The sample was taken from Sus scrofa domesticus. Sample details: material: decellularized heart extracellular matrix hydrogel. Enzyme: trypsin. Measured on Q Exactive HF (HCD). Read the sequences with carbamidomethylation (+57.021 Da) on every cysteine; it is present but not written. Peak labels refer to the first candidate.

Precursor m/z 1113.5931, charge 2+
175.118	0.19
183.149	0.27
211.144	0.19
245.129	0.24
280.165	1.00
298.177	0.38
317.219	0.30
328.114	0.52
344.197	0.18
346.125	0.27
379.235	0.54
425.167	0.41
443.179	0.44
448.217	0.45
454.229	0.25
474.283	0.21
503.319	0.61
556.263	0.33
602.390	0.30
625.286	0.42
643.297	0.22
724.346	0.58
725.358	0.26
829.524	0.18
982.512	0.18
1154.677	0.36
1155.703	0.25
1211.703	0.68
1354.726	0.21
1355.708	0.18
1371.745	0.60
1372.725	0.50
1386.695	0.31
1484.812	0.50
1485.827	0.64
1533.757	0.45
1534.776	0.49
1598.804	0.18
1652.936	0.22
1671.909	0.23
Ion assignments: y3 +GIK at 317.219; y5 +SV at 503.319; y6 +V at 602.390; y8 +QV at 829.524; y11 +PDI at 1154.677; y12 +G at 1211.703; y13 +C at 1371.745; y14 +L at 1484.812; b3 +(+27.99)-DTT at 346.125; b4 +P at 443.179; b5 +L at 556.263; b6 +S at 643.297; b3-H2O at 328.114; b4-H2O at 425.167; b6-H2O at 625.286; b7-H2O at 724.346; PL-CO internal at 183.149; PL internal at 211.144; PLS-H2O internal at 280.165; PLS internal at 298.177; PDIQ internal at 454.229; y14 iso1 at 1485.827
First choice: (+27.99)-DTTPLSVLCGPDIQVVSVGIK
Match confidence: 80%
Runners-up: -
Precursor neutral mass: 2225.172 Da